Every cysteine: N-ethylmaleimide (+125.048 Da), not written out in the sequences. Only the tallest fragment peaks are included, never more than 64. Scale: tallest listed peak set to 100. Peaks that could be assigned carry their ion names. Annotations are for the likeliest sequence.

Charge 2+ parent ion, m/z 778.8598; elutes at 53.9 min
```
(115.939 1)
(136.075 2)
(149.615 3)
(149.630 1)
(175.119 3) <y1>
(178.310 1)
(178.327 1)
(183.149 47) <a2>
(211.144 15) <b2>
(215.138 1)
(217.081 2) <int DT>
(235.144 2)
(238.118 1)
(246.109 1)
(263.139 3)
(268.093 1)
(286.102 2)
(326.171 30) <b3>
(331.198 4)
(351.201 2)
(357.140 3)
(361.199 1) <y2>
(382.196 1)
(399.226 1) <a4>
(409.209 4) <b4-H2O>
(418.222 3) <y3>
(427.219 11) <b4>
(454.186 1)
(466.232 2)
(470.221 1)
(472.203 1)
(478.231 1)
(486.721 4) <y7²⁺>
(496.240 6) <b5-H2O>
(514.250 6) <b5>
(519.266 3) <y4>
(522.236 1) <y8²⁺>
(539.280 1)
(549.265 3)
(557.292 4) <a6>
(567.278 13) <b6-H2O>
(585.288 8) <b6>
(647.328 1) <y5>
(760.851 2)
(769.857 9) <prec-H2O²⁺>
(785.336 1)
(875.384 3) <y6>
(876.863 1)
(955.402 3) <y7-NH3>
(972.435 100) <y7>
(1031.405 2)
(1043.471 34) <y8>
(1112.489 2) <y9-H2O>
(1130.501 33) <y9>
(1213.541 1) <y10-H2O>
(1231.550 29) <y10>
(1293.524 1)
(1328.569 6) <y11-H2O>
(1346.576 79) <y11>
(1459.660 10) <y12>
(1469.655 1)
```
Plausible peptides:
  PIDTSAPCQTGWR	99%
Modifications: only the fixed ones | Calculated monoisotopic mass: 1555.7089 Da | Error: -2.5 ppm | Share of listed intensity explained: 90% | Backbone bonds with an ion: 12 of 12 | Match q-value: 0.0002 | Organism: Rhodotorula toruloides | Residues whose order the peaks leave open: none

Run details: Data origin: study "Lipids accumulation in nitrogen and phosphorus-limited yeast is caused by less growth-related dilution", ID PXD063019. Species in the dataset: Yarrowia lipolytica and Rhodotorula toruloides. Recorded for this sample: strain: IFO0880; material: cells; method: label-free data-dependent acquisition, Orbitrap Fusion Lumos. The protease here was trypsin. Peptides were fragmented with HCD.